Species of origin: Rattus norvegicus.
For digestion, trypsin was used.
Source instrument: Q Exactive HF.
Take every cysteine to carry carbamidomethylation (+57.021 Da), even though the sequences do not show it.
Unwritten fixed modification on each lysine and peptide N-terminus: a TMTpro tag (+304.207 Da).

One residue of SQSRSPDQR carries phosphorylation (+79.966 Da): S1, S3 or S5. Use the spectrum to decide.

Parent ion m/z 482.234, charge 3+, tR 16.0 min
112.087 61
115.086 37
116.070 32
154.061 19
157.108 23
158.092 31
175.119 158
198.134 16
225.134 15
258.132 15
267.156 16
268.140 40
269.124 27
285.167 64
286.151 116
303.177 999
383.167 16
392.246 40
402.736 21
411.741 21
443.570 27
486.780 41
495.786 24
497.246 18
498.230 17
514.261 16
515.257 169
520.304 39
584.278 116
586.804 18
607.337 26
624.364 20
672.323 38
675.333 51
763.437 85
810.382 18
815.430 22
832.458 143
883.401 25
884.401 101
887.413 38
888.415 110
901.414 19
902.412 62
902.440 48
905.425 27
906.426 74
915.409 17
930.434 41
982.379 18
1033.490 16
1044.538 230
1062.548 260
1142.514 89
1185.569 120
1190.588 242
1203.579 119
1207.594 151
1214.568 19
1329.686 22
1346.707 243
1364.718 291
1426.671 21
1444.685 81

Localization to S5 is in line with b3+ at 607.337 and b4+ at 763.437; localization to S3 is not. A modification at S5 accounts for b1+ at 392.246, b2+ at 520.304 and b4+ at 763.437, whereas one at S1 does not. It is on S5, making the peptide SQSRS(+79.97)PDQR.

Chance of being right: 99%
Annotated peaks:
m/z 303.18: y2+
m/z 1044.54: b7-H3PO4+
m/z 515.26: y4+
m/z 175.12: y1+
m/z 832.46: b5-H3PO4+
m/z 286.15: y2-NH3+
m/z 584.28: y5-H3PO4+
m/z 1142.51: b7+
m/z 763.44: b4+
m/z 1444.69: precursor+
m/z 285.17: y2-H2O+
m/z 112.09: R-NH3 immonium
m/z 902.44: a5+
m/z 930.43: b5+
m/z 392.25: b1+
m/z 520.30: b2+
m/z 158.09: y1-NH3+
m/z 607.34: b3+
m/z 157.11: y1-H2O+
m/z 586.80: b8-H3PO4++
m/z 497.25: y4-H2O+
m/z 498.23: y4-NH3+
m/z 258.13: y4++